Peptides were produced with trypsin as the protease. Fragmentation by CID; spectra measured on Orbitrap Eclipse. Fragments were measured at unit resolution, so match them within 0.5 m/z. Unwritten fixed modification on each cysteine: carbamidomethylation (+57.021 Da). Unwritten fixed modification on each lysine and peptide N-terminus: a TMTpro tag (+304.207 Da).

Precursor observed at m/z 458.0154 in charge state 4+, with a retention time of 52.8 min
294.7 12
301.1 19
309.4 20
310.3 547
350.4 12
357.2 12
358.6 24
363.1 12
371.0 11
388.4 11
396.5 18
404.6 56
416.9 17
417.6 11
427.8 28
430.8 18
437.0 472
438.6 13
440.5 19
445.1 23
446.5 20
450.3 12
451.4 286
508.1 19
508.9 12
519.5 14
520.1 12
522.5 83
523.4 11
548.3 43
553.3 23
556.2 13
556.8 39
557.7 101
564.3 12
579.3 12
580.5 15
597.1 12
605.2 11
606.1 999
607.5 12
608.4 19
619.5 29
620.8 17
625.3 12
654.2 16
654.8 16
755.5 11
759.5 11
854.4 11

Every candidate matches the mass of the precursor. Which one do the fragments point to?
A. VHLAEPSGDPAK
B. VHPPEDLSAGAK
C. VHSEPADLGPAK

It's A: VHLAEPSGDPAK. Matched b and y ions stand at 14 for A, 5 for B and 9 for C.

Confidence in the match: very strong, 99%
Ions assigned: 451.4 y1, 522.5 y2, 619.5 y3, 310.3 y3^2, 553.3 y8^2, 427.8 b5^2, 548.3 b8^2, 606.1 b9^2, 523.4 y2 M+1